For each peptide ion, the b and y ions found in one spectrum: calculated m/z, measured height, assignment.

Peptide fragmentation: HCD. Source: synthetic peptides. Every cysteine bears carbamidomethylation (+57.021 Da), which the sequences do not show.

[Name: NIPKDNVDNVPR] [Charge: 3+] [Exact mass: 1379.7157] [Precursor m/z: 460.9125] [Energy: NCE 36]
mz        INTENSITY label
928.448   100       y8+
485.283   85        y4+
600.310   63        y5+
272.172   62        y2+
813.421   47        y7+
175.119   43        y1+
528.775   28        y9++
577.302   26        y10++
1056.543  16        y9+
699.378   15        y6+
371.240   15        y3+
228.134   13        b2+
186.124   8         y3++
682.352   7         b6+
568.309   2         b5+
END

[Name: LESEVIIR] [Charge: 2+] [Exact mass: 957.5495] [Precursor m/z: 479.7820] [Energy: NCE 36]
mz        INTENSITY label
716.430   100       y6+
500.355   31        y4+
845.473   28        y7+
175.119   23        y1+
243.134   19        b2+
401.287   15        y3+
629.398   11        y5+
288.203   8         y2+
330.166   2         b3+
459.209   1         b4+
558.277   1         b5+
END

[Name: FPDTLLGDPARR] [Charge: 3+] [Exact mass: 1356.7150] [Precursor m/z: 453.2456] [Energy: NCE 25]
mz        INTENSITY label
605.831   100       y11++
250.159   95        y4++
557.304   86        y10++
499.791   35        y9++
499.310   14        y4+
449.267   11        y8++
392.725   9         y7++
245.128   8         b2+
859.420   7         b8+
336.183   5         y6++
175.119   3         y1+
360.155   3         b3+
574.287   2         b5+
461.203   2         b4+
687.371   1         b6+
671.358   1         y6+
307.672   1         y5++
402.257   1         y3+
784.442   1         y7+
592.309   1         b11++
614.337   1         y5+
331.220   1         y2+
744.393   1         b7+
END

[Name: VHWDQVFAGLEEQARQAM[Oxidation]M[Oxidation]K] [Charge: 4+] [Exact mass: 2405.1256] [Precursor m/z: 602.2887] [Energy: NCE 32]
mz        INTENSITY label
765.368   100       b6+
712.337   96        y12++
666.299   93        b5+
747.856   68        y13++
627.284   38        y10++
821.390   35        y14++
237.135   20        b2+
562.763   18        y9++
912.436   18        b7+
333.653   13        b5++
538.241   12        b4+
147.113   11        y1+
423.214   10        b3+
796.380   9         y6+
294.148   8         y2+
1040.495  8         b9+
983.482   7         b17++
383.188   6         b6++
867.418   5         y7+
456.722   5         b7++
498.242   5         y8++
434.212   3         y7++
995.476   3         y8+
441.184   3         y3+
492.240   2         b8++
398.694   2         y6++
1253.561  2         y10+
END

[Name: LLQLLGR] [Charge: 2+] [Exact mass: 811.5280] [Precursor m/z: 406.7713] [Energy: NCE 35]
mz        INTENSITY label
586.367   100       y5+
458.309   61        y4+
345.224   32        y3+
699.451   30        y6+
232.140   22        y2+
227.175   16        b2+
175.119   15        y1+
355.234   10        b3+
293.687   1         y5++
468.318   1         b4+
END

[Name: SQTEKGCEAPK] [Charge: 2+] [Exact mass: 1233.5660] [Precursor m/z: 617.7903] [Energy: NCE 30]
mz        INTENSITY label
244.166   100       y2+
1019.483  79        y9+
216.098   64        b2+
991.415   46        b9+
661.297   43        y6+
510.245   42        y9++
789.392   40        y7+
315.203   25        y3+
918.435   25        y8+
317.146   14        b3+
920.378   12        b8+
574.274   7         y10++
574.283   7         b5+
147.113   6         y1+
END